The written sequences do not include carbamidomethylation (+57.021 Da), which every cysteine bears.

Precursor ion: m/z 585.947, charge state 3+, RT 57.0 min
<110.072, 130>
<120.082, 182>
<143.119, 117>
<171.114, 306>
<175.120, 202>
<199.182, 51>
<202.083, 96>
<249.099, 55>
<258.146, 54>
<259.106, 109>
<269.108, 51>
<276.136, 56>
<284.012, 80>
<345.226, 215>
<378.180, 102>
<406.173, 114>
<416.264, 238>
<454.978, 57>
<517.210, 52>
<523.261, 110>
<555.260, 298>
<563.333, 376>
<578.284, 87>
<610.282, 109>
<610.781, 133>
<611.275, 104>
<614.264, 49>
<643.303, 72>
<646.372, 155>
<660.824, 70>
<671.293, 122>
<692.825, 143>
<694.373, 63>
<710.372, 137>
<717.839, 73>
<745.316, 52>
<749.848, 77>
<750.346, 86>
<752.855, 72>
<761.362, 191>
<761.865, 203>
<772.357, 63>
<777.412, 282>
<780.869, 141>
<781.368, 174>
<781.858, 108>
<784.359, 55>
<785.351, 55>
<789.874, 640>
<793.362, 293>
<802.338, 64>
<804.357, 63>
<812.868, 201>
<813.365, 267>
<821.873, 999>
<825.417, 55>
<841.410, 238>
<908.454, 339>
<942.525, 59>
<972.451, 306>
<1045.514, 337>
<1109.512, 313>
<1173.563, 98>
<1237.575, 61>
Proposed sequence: IGSNFQHMMM(ox)FAGLR
Estimated confidence: 55%
Also possible: IGSNFQHMM(ox)MFAGLR, probability 30%; IGSNFQHM(ox)MMFAGLR, probability 15%
Protein's organism: Homo sapiens | Measured neutral mass: 1754.819 Da
Peak annotations for the first candidate:
y14²⁺ 821.87
y14-CH4SO²⁺ 789.87
y5 563.33
y8-CH4SO 908.45
y9-CH4SO 1045.51
y9 1109.51
b2 171.11
y8 972.45
y9²⁺ 555.26
y13²⁺ 793.36
y7-CH4SO 777.41
y14-NH3²⁺ 813.37
y4 416.26
y7 841.41
y3 345.23
y13-CH4SO²⁺ iso1 761.87
y1 175.12
y14-H2O²⁺ 812.87
y13-CH4SO²⁺ 761.36
imm F 120.08
y6-CH4SO 646.37
y11²⁺ 692.83
y6 710.37
y10-NH3²⁺ 610.78
imm H 110.07
a2 143.12
int GSNF 406.17
y9-CH4SO²⁺ 523.26
int GSN 259.11
int SN 202.08
y12²⁺ iso1 750.35
y12²⁺ 749.85
y11-CH4SO²⁺ 660.82
y10 1237.58
int FQ 276.14
y13-H2O²⁺ 784.36
b3 258.15
int HM 269.11

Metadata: Taxon: Homo sapiens. Proteins were proteolysed with trypsin. How were the ions fragmented? By HCD.